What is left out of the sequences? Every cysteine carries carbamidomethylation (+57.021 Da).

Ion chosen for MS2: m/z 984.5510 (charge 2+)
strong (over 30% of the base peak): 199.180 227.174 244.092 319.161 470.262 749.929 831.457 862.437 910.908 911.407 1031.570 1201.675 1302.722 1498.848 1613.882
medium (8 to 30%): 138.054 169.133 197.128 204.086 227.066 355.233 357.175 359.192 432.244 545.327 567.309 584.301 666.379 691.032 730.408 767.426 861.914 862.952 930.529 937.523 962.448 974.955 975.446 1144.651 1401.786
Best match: LIQDPVTGITVTGQIIGDK, 0.99
Molecular formula: C87H150N22O29 | Calculated mass: 1967.0939 Da | Error: -3.3 ppm | Precursor neutral mass: 1967.087 Da
Peaks accounted for:
int. PV-CO: 169.133
int. PV: 197.128
a2: 199.180
b2: 227.174
int. QD: 244.092
y3: 319.161
b3: 355.233
int. IQD: 357.175
int. TVTG: 359.192
y4: 432.244
b4: 470.262
y5: 545.327
b5: 567.309
b6: 666.379
y7: 730.408
y15++: 749.929
b7: 767.426
y8: 831.457
y17-NH3++: 862.952
y9: 930.529
b9: 937.523
y10: 1031.570
y11: 1144.651
y12: 1201.675
y13: 1302.722
y14: 1401.786
y15: 1498.848
y16: 1613.882

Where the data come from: Sample source (organism): Mus musculus. Mice with colitis induced by dextran sodium sulfate were compared with control mice to test how peripheral intestinal inflammation changes cerebrospinal fluid protein composition. Label-free proteomics was run on single-animal CSF samples. Protein cleavage by trypsin. The experiment used Q Exactive as its mass spectrometer.